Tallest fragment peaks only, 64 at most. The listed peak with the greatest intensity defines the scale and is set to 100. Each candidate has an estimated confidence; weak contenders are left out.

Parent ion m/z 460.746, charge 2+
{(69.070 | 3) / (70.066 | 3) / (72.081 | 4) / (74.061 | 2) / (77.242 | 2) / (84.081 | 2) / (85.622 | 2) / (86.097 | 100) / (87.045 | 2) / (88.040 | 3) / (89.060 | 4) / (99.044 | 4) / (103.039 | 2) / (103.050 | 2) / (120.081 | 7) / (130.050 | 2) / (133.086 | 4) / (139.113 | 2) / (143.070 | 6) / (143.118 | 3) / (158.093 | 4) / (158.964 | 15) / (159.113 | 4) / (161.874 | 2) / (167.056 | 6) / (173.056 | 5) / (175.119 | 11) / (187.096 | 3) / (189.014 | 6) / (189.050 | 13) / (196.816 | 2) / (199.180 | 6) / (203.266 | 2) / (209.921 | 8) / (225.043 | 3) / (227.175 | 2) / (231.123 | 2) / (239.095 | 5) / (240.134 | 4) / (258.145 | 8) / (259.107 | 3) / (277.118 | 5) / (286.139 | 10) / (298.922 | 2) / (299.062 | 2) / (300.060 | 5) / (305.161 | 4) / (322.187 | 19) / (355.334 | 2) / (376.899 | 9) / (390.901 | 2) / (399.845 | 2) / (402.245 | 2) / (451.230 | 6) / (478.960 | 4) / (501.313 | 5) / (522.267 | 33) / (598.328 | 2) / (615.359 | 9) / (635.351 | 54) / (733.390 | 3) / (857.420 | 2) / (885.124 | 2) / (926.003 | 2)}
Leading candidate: DGILAEFR (prob. 99%)
Monoisotopic mass: 919.4763 Da; Cleavages seen: 6 of 7; Protein match: Peptide chain release factor subunit 1 (prf, A0A060HNE3); Order taken from the database: D1-G2
Peaks accounted for: y1 175.119, y2 322.187, y3 451.230, y4 522.267, y5 635.351, b2 173.056, b3 286.139, y1-NH3 158.093, y2-NH3 305.161, a1 88.040, a3 258.145, int. IL-CO 199.180, int. IL 227.175, int. EF-H2O 259.107, int. EF 277.118, imm. L/I 86.097, imm. F 120.081

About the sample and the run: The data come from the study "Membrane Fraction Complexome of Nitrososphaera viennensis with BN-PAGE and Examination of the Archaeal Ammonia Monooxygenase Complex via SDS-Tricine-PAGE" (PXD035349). Sample from Nitrososphaera viennensis EN76. The study characterises the membrane protein complexes of the ammonia-oxidizing archaeon Nitrososphaera viennensis to determine the subunit composition of the ammonia monooxygenase (AMO) complex. Membrane proteins from bioreactor-grown cells were separated by blue native PAGE, and gel bands were analysed by proteomics. The main AMO band was further resolved by SDS-Tricine-PAGE, and an AmoC band was digested with trypsin, chymotrypsin or GluC to distinguish AmoC homologs. Sample details: strain: EN76; material: membrane fraction; medium: freshwater medium with ammonium chloride and pyruvate; setting: continuous bioreactor culture; extract: n-dodecyl-beta-D-maltoside solubilised membrane proteins, gel bands. Protein cleavage by trypsin. Which instrument? Q Exactive HF. Peaks come from MaxQuant's processed lists, in which most multiply charged fragments are given as 1+.